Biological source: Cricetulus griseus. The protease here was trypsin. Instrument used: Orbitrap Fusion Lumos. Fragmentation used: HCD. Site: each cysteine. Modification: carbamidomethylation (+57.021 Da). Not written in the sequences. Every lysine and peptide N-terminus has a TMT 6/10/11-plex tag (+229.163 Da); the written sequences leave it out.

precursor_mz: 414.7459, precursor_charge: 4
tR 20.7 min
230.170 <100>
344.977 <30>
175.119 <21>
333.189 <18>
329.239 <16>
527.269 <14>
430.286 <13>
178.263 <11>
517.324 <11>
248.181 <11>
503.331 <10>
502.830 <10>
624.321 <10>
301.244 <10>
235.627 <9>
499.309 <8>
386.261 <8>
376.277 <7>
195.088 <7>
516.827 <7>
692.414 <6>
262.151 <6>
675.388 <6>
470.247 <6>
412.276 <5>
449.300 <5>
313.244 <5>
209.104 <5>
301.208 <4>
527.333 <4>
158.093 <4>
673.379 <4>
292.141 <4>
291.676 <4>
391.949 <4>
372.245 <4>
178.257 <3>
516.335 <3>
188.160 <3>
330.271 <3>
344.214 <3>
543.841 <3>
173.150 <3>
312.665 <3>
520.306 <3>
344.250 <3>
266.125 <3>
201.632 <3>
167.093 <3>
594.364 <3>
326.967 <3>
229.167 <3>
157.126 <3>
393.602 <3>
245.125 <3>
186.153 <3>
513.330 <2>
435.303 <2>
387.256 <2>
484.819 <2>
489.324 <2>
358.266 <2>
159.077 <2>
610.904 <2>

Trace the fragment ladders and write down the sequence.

From precursor m/z 414.7459 and charge 4+, the neutral mass comes to 1654.954 Da.

y fragments, read from the C-terminus, starting with one water and one proton (19.018):
y1 175.119: +156.101 = R
y2 262.151: +87.032 = S
y3 333.189: +71.038 = A
y4 470.247: +137.058 = H
y5 527.269: +57.022 = G
y6 624.321: +97.052 = P
Intact peptide (MH+) less the final y ion: 1031.64 = unidentified residues

Series: b; read from: N-terminus; start: a proton (1.007):
b1 329.239: +328.232 = V with the terminal +229.16
b2 430.286: +101.047 = T
b3 517.324: +87.038 = S
b5 675.388: +158.064 = possibly A + S, or G + T (order not shown)

Joining the ladders at b 675.388 and y 624.321: 357.26 = K(+229.16)

These steps get as far as VTS(158.064 Da)KPGHASR, leaving the gaps open.

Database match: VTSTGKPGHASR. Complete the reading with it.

TG accounts for the 158.064 gap (calc. 158.069).
Peptide mass: 1654.952 Da (calculated).

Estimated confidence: secure, 99%
What each peak is:
* 158.093 = y1-NH3
* 175.119 = y1
* 230.170 = tag ion
* 235.627 = y4(2+)
* 245.125 = y2-NH3
* 262.151 = y2
* 266.125 = internal GHA
* 292.141 = internal PGH
* 301.244 = a1
* 312.665 = y6(2+)
* 329.239 = b1
* 333.189 = y3
* 412.276 = b2-H2O
* 430.286 = b2
* 470.247 = y4
* 489.324 = a3
* 499.309 = b3-H2O
* 516.335 = internal TGK
* 516.827 = b6(2+)
* 517.324 = b3
* 527.269 = y5
* 624.321 = y6
* 675.388 = b5